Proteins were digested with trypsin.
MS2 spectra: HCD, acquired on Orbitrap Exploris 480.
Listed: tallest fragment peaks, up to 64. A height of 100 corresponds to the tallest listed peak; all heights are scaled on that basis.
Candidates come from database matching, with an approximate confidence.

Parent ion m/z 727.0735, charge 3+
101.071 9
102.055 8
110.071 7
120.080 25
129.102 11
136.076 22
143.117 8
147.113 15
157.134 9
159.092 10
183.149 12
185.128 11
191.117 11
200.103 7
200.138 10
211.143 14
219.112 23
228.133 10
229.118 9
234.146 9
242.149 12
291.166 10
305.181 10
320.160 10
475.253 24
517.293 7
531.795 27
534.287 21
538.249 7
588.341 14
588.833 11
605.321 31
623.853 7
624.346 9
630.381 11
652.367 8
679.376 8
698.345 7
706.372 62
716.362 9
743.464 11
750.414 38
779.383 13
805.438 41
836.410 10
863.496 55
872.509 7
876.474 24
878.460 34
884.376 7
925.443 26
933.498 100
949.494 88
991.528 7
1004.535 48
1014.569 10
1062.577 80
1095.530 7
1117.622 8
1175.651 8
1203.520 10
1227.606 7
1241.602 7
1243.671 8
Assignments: y1 at 147.113, y2 at 234.146, y3 at 305.181, y5 at 534.287, y6 at 605.321, y7 at 706.372, y8 at 805.438, y9 at 876.474, y10 at 933.498, y11 at 1004.535, y12 at 1117.622, b2 at 211.143, b8 at 779.383, b9 at 878.460, b10 at 949.494, b11 at 1062.577, b12 at 1175.651, y1-H2O at 129.102, a2 at 183.149, internal AL-CO at 157.134, internal AL at 185.128, internal QA at 200.103, internal AGV at 228.133, internal DL at 229.118, internal LAG at 242.149, internal PPDLD at 538.249, immonium Q at 101.071
Match: LPPDLDAGVALLAGAVTATQASK
Conf.: 99%
Lower-ranked matches: nothing close
Formula: C96H163N25O32
Calculated mass: 2178.1896 Da
Precursor error: +4.2 ppm
Bonds covered: 15 of 22
Precursor neutral mass: 2178.199 Da
Residues the ladder does not order: L1-P2, P3-G8, T19-Q20
Likely co-fragmented peptide: AFTPEGISDGNNILAQLFGSK (3+, m/z 727.04): b2 at 219.112, y3 at 291.166, b3 at 320.160, y6 at 679.376, b7 at 716.362, y7 at 750.414, y8 at 863.496, b12 at 1203.520